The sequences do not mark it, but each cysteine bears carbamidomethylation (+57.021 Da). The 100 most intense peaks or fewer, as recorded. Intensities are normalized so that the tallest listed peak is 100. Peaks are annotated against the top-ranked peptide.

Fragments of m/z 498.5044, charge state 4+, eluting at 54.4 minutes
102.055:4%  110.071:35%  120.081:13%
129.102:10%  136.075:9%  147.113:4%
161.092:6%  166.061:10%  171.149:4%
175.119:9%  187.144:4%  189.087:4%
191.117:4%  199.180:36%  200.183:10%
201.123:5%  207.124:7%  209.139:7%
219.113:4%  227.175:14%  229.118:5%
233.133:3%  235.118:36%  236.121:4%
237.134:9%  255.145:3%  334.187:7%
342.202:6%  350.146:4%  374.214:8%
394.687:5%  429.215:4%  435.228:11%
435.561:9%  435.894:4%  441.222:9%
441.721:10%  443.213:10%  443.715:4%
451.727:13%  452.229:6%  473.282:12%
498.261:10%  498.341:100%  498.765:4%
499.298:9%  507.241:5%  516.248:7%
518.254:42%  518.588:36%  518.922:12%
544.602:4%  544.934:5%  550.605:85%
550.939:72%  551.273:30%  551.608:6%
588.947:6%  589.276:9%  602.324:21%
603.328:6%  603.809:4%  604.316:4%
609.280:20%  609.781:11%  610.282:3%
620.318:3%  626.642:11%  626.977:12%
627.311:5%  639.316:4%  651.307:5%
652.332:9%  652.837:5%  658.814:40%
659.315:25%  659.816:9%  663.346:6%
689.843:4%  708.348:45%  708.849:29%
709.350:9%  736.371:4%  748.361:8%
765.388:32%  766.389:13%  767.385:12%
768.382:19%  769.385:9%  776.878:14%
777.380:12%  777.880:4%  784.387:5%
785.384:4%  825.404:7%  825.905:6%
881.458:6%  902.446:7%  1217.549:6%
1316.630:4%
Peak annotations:
550.605: y14^3
550.939: y14^3 13C
708.348: y12^2
518.254: y13^3
658.814: y11^2
518.588: y13^3 13C
235.118: internal-PH
199.180: a2
110.071: H immonium
765.388: y6
551.273: y14^3 13C2
708.849: y12^2 13C
659.315: y11^2 13C
602.324: y5
609.280: y10^2
227.175: b2
776.878: y13^2
451.727: y7^2
766.389: y6 13C
518.922: y13^3 13C2
473.282: y4
777.380: y13^2 13C
626.977: y16^3 13C
626.642: y16^3
609.781: y10^2 13C
200.183: a2 13C
443.213: y7-NH3^2
659.816: y11^2 13C2
136.075: Y immonium
709.350: y12^2 13C2
589.276: y15^3 13C
175.119: y1
237.134: internal-HV
748.361: y6-NH3
374.214: y3
825.404: y14^2
516.248: y8^2
209.139: internal-HV-CO
207.124: internal-PH-CO
334.187: internal-PHV
902.446: y7
825.905: y14^2 13C
603.328: y5 13C
551.608: y14^3 13C3
342.202: b3
1217.549: y10
452.229: y7^2 13C
588.947: y15^3
507.241: y8-H2O^2
229.118: internal-LD
627.311: y16^3 13C2
201.123: internal-LD-CO
1316.630: y11
236.121: internal-PH 13C
350.146: internal-DPH
443.715: y7-NH3^2 13C
102.055: E immonium
777.880: y13^2 13C2
610.282: y10^2 13C2
Interpretation: ILDPHVVGEEHYEVAQR
Confidence: very high, 99%
Formula: C88H135N25O28
Precursor error: -1.2 ppm
Intensity explained: 72%
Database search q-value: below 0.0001
From protein: ATP synthase subunit beta (atpD, A0A414L9H7)
Taxon: Bacteroides intestinalis
Neutral mass: 1989.988 Da
Residues the ladder does not order: G8-E9, A15-Q16

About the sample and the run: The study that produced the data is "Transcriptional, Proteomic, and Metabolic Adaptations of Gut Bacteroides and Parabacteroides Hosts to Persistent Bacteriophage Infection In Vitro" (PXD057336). Digestion protease: trypsin. Tandem mass spectra were obtained on Orbitrap Exploris 480 by means of HCD fragmentation.